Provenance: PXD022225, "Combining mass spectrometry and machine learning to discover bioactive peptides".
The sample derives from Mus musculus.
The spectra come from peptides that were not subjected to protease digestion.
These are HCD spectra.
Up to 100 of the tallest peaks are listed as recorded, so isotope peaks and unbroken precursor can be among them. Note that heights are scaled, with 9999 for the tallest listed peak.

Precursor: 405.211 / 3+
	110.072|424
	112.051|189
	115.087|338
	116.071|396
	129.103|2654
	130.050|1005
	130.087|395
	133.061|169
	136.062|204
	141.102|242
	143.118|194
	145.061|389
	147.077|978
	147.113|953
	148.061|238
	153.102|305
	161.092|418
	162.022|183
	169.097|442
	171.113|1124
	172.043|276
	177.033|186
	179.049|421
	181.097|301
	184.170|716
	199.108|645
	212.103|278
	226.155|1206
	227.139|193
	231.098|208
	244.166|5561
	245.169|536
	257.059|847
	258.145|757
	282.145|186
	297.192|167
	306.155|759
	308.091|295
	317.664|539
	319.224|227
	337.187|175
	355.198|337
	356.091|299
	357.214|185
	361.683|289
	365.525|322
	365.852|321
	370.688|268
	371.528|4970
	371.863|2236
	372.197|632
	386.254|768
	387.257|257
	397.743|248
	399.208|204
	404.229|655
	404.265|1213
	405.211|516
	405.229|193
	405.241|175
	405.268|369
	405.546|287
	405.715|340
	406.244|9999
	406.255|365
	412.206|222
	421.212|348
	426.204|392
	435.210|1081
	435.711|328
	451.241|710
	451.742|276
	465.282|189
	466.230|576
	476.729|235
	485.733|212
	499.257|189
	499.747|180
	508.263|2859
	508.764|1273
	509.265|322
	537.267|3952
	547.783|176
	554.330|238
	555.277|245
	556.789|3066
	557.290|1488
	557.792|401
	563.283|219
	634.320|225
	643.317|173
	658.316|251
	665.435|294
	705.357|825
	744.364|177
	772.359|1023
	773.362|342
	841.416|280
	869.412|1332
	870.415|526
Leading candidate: TPNSRSPTEPK, almost certain
Calculated monoisotopic mass: 1212.6099 Da | Explained intensity: 47% | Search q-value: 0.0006
Fragment annotation:
| m/z | ion |
|---|---|
| 244.166 | y2+ |
| 371.528 | y10+++ |
| 556.789 | y10++ |
| 508.263 | y9++ |
| 129.103 | y1-H2O+ |
| 371.863 | y10+++ isotope |
| 557.290 | y10++ isotope |
| 508.764 | y9++ isotope |
| 226.155 | y2-H2O+ |
| 171.113 | a2+ |
| 147.113 | y1+ |
| 451.241 | y8++ |
| 199.108 | b2+ |
| 372.197 | y10+++ 2nd isotope |
| 245.169 | y2+ isotope |
| 405.211 | precursor+++ |
| 557.792 | y10++ 2nd isotope |
| 130.087 | y1-NH3+ |
| 421.212 | b8++ |
| 355.198 | y3-H2O+ |
| 509.265 | y9++ 2nd isotope |
| 181.097 | b2-H2O+ |
| 361.683 | b7-H2O++ |
| 841.416 | b8+ |
| 451.742 | y8++ isotope |
| 370.688 | b7++ |
| 476.729 | b9-H2O++ |
| 412.206 | b8-H2O++ |
| 485.733 | b9++ |
| 399.208 | precursor-H2O+++ |
| 227.139 | y2-NH3+ |
| 499.257 | y9-H2O++ |
| 499.747 | y9-NH3++ |
| 547.783 | y10-H2O++ |
| 643.317 | b6+ |